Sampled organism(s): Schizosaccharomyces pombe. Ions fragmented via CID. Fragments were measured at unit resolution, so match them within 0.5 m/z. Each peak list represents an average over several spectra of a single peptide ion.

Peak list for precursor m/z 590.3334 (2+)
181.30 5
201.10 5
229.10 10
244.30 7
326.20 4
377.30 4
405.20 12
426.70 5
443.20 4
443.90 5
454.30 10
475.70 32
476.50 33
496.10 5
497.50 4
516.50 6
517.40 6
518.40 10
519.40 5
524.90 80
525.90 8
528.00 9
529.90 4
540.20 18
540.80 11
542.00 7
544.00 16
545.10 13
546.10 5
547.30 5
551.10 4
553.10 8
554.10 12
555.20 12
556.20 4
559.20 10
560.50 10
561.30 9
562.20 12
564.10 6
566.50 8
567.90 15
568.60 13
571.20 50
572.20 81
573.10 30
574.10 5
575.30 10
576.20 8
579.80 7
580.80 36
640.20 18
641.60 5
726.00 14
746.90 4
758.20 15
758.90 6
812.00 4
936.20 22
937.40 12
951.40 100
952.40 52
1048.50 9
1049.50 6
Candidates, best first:
1. MPPTLWPLPK [0.99]
Elemental formula: C58H90N12O12S
Intensity explained: 40%
From protein: Multisite-specific tRNA:(cytosine-C(5))-methyltransferase trm4a (trm4a, Q9HGQ2)
Protein positions: 376-385
Identified fragments: {"y4": 454.30, "y5": 640.20, "y6++": 377.30, "y8": 951.40, "y8++": 476.50, "y9": 1048.50, "y9++": 524.90, "b2": 229.10, "b3": 326.20, "b5": 540.20, "b6": 726.00, "b8": 936.20, "a2": 201.10, "y8 isotope": 952.40, "y9 isotope": 1049.50}